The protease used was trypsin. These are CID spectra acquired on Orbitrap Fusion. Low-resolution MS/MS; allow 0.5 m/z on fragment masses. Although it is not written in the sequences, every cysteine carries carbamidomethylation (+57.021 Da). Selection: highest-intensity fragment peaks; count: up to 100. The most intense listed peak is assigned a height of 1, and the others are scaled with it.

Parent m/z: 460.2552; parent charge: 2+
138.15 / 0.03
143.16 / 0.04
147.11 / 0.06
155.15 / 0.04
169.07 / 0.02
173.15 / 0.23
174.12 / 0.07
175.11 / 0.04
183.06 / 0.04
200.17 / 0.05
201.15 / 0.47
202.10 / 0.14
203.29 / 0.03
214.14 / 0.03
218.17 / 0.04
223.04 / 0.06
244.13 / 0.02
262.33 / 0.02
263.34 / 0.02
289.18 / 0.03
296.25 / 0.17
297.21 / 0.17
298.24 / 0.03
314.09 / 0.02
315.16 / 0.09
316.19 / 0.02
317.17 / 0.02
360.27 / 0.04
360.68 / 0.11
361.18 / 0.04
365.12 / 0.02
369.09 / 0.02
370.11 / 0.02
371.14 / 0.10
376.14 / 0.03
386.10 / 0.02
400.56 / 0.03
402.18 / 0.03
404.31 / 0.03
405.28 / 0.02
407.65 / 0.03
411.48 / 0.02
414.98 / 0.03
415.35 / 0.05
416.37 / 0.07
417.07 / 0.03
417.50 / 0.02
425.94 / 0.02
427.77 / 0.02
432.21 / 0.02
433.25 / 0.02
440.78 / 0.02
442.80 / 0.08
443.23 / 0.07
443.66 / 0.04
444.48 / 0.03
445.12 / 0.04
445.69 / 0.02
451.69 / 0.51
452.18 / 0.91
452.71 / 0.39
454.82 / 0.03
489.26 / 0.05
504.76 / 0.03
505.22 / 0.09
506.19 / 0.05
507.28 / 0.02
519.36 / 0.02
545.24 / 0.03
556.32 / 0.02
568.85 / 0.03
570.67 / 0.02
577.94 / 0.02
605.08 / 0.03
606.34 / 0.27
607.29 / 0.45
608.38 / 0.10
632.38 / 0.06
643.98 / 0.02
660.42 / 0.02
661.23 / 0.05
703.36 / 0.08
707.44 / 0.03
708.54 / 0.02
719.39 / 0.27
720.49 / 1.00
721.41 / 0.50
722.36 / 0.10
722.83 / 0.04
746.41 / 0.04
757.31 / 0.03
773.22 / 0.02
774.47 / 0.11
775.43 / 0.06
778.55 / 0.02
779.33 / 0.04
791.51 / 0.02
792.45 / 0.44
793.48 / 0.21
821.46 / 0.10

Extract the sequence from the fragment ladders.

The precursor at m/z 460.2552 with charge 2+ has a neutral mass of 918.496 Da.

Start at 19.018 (water plus a proton) and follow the y series from the C-terminus:
y1 147.11: +128.09 = K/Q
y2 218.17: +71.06 = A
y3 289.18: +71.01 = A
y4 404.31: +115.13 = D
y5 505.22: +100.91 = T
y6 606.34: +101.12 = T
y7 719.39: +113.05 = L/I
The whole peptide (MH+) lies 200.11 above the last y ion, matching possibly A + E, or L/I + S, or T + V (order not shown)

The b ladder begins at 1.007 (a proton) and is read from the N-terminus:
b2 201.15: +200.14 = possibly A + E, or L/I + S, or T + V (order not shown)
b3 314.09: +112.94 = L/I
b4 415.35: +101.26 = T

These singly charged ions give only part of the sequence: [200.14]LTTDAA(K/Q). L is written for L/I.

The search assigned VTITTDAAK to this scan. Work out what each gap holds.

200.14 Da is VT, whose residues add up to 200.116.
Total: 918.502 Da calculated, 918.496 Da from the precursor.

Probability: 99%
Assignments: 147.11 [y1+], 173.15 [a2+], 183.06 [b2-H2O+], 200.17 [y2-H2O+], 201.15 [b2+], 218.17 [y2+], 289.18 [y3+], 296.25 [b3-H2O+], 297.21 [b3-NH3+], 314.09 [b3+], 360.68 [y7++], 404.31 [y4+], 415.35 [b4+], 451.69 [parent-H2O++], 452.18 [parent-NH3++], 505.22 [y5+], 606.34 [y6+], 719.39 [y7+]